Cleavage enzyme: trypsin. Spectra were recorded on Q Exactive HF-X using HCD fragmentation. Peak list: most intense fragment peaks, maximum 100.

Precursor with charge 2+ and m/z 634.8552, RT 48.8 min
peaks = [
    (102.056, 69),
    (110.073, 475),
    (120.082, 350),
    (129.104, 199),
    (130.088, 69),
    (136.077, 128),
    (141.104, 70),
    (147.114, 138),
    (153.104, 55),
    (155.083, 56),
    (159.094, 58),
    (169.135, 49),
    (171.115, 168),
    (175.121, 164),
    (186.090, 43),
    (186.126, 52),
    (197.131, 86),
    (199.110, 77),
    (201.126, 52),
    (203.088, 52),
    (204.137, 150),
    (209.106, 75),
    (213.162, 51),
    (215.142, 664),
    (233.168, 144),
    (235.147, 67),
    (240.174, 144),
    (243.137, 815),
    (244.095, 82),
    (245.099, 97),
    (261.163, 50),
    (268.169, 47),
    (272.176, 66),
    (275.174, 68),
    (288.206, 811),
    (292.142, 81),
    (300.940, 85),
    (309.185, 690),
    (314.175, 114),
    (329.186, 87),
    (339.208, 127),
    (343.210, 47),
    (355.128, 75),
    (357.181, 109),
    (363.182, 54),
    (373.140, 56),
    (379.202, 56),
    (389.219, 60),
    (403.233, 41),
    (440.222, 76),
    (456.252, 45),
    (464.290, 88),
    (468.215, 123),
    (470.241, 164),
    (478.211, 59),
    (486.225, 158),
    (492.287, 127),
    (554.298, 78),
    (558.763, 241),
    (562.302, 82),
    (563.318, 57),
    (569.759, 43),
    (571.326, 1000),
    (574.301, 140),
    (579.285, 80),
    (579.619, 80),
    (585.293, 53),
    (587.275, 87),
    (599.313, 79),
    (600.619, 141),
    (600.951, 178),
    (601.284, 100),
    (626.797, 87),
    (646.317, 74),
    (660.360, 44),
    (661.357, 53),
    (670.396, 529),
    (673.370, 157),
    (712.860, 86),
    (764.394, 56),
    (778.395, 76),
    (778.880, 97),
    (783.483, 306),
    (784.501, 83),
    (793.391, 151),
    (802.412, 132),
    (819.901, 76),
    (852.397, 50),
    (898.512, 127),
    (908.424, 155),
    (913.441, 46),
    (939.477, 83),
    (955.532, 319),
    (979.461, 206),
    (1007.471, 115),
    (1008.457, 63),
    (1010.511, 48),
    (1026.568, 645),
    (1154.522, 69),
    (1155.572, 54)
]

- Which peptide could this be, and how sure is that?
  LEAGDIVPADIR 99%

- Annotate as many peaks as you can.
  102.056: imm E, 169.135: internal VP-CO, 175.121: y1, 197.131: internal VP, 213.162: internal IV, 215.142: a2, 243.137: b2, 244.095: internal AGD, 268.169: internal VPA, 288.206: y2, 314.175: b3, 357.181: internal AGDI, 373.140: internal EAGD, 403.233: y3, 468.215: b5-H2O, 486.225: b5, 554.298: y5-NH3, 571.326: y5, 599.313: b6, 670.396: y6, 783.483: y7, 898.512: y8, 955.532: y9, 1026.568: y10

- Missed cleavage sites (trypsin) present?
  Missed sites: 0.